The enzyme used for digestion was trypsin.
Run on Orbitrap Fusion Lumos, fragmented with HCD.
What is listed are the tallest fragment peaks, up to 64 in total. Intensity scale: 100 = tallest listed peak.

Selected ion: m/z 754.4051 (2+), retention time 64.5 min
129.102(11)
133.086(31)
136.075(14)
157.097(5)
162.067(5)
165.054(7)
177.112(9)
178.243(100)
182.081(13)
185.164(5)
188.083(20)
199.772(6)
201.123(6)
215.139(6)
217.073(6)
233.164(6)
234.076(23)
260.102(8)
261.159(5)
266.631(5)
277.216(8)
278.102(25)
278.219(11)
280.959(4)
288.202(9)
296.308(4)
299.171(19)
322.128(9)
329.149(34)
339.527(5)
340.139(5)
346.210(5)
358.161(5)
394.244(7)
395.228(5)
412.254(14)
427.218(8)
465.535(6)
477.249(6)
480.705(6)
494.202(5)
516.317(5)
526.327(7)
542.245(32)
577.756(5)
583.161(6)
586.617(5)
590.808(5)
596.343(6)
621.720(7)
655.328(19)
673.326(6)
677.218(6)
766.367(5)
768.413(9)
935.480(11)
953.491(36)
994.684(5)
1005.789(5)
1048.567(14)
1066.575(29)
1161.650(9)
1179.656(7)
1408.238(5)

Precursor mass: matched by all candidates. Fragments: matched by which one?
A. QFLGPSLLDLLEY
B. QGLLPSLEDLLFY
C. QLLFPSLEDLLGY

B, i.e. QGLLPSLEDLLFY. Matched b and y ions by option: 1 for A, 8 for B and 1 for C.

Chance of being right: 0.99
Ion assignments: 136.08 Y immonium, 182.08 y1, 299.17 b3, 329.15 y2, 358.16 int. LED, 394.24 b4-H2O, 395.23 b4-NH3, 412.25 b4, 427.22 int. PSLE, 542.25 int. PSLED, 596.34 b6, 655.33 int. PSLEDL, 935.48 b9-H2O, 953.49 b9, 1048.57 b10-H2O, 1066.58 b10, 1161.65 b11-H2O, 1179.66 b11